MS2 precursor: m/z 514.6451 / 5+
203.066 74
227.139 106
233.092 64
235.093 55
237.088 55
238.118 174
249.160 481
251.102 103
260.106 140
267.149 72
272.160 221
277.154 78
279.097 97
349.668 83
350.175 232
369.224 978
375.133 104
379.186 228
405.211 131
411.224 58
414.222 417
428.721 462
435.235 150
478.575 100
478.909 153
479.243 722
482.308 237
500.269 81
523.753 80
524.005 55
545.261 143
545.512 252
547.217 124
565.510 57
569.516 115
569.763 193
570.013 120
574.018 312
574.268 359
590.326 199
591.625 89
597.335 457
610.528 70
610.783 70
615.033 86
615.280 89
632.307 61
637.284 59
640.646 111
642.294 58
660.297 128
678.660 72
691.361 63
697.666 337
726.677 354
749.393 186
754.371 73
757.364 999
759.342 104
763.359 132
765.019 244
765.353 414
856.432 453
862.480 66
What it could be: {"LYDSGNFHQHQNEHIGEKPYR": "99%"}
Modified residues: none | Molecular formula: C113H161N35O35 | Monoisotopic mass: 2568.1894 Da | Share of listed intensity explained: 22% | Bonds covered: 11 of 20 | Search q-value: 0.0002
Marked peaks:
249.160 → a2
765.353 → y19³⁺+i
726.677 → y18³⁺
697.666 → y17³⁺
765.019 → y19³⁺
749.393 → y6
435.235 → y3
640.646 → y15³⁺
591.625 → y14³⁺
500.269 → y8²⁺
277.154 → b2
754.371 → y12²⁺
678.660 → y16³⁺
862.480 → y7
Looks chimeric with: TAVC[Carbamidomethyl]DIPPR/2 at m/z 514.76, with b3 272.160, y3 369.224, y4 482.308, b5 547.217, y5 597.335, b6 660.297, y6 757.364, y7 856.432

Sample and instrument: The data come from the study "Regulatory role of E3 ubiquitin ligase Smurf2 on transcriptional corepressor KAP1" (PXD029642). The specimen is from Homo sapiens. Recorded for this sample: strain: HEK293T; material: cells; genotype: FLAG-KAP1 overexpression. The protease used was trypsin. Acquired on Q Exactive with HCD.